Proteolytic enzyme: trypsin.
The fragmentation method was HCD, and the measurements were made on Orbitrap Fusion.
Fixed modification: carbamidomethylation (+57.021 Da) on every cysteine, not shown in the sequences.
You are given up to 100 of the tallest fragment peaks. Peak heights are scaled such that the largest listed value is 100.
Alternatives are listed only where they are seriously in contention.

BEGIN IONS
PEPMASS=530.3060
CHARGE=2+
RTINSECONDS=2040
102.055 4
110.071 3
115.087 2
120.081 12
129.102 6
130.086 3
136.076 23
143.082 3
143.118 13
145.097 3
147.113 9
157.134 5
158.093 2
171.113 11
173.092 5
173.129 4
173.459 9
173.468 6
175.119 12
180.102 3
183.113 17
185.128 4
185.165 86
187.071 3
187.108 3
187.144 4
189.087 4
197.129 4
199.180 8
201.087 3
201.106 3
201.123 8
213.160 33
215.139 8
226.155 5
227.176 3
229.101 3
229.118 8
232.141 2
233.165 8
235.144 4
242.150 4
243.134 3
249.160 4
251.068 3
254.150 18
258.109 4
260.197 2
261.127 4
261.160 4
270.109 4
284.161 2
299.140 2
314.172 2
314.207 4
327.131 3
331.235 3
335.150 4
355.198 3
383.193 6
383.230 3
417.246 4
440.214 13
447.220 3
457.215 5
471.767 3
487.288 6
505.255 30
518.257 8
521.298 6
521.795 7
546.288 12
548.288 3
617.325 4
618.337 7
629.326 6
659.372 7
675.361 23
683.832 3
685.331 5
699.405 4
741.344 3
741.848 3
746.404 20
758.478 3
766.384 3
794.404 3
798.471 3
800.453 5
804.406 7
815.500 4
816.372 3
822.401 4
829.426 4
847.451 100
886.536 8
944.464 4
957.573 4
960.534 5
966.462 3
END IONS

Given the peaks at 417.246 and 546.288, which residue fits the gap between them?
With a residue mass of 129.043, glutamate (E) matches the gap of 129.042.

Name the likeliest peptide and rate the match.
VITSLELER
Assignment confidence: confident

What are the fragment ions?
102.055 → Imm-E
158.093 → y1-NH3
175.119 → y1
185.165 → a2
213.160 → b2
314.207 → b3
383.230 → b4-H2O
417.246 → y3
471.767 → y8-H2O++
521.298 → prec-H2O++
521.795 → prec-NH3++
546.288 → y4
659.372 → y5
746.404 → y6
847.451 → y7
960.534 → y8

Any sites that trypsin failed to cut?
It has none.

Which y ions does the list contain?
y1, y3, y4, y5, y6, y7 and y8.

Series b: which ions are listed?
b2 and b3.

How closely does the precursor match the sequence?
Against the calculated m/z of 530.3059, the error is +0.3 ppm.